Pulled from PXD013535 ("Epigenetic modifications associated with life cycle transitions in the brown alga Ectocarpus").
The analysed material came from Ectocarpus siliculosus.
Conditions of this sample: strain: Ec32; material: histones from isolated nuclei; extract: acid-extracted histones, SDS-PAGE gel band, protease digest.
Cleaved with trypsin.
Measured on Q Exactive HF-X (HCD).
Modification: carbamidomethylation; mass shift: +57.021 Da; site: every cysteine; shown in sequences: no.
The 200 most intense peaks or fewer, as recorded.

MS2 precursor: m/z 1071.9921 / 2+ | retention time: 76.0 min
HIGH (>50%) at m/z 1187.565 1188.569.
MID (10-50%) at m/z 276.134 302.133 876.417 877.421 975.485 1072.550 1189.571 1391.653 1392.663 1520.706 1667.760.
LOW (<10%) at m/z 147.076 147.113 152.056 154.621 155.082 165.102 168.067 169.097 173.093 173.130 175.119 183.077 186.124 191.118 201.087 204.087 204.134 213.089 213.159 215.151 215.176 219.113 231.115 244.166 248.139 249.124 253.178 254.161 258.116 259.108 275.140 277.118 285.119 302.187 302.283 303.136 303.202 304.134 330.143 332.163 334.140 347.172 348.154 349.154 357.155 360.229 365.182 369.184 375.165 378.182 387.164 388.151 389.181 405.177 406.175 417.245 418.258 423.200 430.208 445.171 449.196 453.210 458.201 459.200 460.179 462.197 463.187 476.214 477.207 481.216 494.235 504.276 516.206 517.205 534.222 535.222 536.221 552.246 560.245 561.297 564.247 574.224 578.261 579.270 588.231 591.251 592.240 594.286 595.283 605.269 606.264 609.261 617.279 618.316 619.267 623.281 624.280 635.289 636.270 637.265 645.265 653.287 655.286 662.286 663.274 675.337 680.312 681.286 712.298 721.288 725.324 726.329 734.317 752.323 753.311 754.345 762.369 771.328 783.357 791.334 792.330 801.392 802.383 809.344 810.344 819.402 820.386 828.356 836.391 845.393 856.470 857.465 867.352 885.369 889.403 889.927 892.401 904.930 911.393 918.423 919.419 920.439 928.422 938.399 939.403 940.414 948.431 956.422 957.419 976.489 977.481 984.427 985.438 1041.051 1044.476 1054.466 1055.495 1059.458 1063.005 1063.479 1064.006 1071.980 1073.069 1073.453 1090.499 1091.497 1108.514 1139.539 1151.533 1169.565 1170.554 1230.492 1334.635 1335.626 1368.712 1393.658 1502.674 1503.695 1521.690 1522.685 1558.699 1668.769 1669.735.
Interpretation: EAFQFEGFPDVGGSGGGSGGVGK - 99%
Calculated mass: 2141.9654 Da | Precursor mass error: +2.0 ppm | Backbone bonds with an ion: 21 of 22 | Protein: Transmembrane protein (Esi_0270_0013, D7FUI3) | Species: Ectocarpus siliculosus | Order not shown by the fragments: E1-A2
Assignments:
- 147.11: y1
- 204.13: y2
- 303.20: y3
- 360.23: y4
- 417.25: y5
- 504.28: y6
- 561.30: y7
- 618.32: y8
- 675.34: y9
- 762.37: y10
- 819.40: y11
- 876.42: y12
- 975.49: y13
- 1090.50: y14
- 1187.57: y15
- 594.29: y15^2+
- 1334.64: y16
- 1391.65: y17
- 1520.71: y18
- 1667.76: y19
- 201.09: b2
- 348.15: b3
- 476.21: b4
- 623.28: b5
- 752.32: b6
- 809.34: b7
- 956.42: b8
- 186.12: y2-H2O
- 801.39: y11-H2O
- 1169.57: y15-H2O
- 1170.55: y15-NH3
- 1502.67: y18-H2O
- 889.40: y20-H2O^2+
- 183.08: b2-H2O
- 330.14: b3-H2O
- 458.20: b4-H2O
- 605.27: b5-H2O
- 606.26: b5-NH3
- 734.32: b6-H2O
- 791.33: b7-H2O
- 792.33: b7-NH3
- 938.40: b8-H2O
- 173.09: a2
- 595.28: a5
- 928.42: a8
- 1063.48: prec-NH3^2+
- 191.12: int. AF-CO
- 213.09: int. PD
- 219.11: int. AF
- 248.14: int. FQ-CO
- 249.12: int. FE-CO
- 259.11: int. FE-H2O
- 276.13: int. FQ
- 277.12: int. FE
- 334.14: int. FEG
- 347.17: int. AFQ
- 387.16: int. QFE-H2O
- 405.18: int. QFE
- 423.20: int. FQF
- 462.20: int. QFEG
- 552.25: int. FQFE
- 349.15: b3 isotope
- 459.20: b4-H2O isotope
- 624.28: b5 isotope
- 810.34: b7 isotope
- 877.42: y12 isotope
- 939.40: b8-H2O isotope
- 940.41: b8-H2O 2nd isotope
- 957.42: b8 isotope
- 976.49: y13 isotope
- 1091.50: y14 isotope
- 1188.57: y15 isotope
- 1189.57: y15 2nd isotope
- 1392.66: y17 isotope
- 1393.66: y17 2nd isotope
- 1668.77: y19 isotope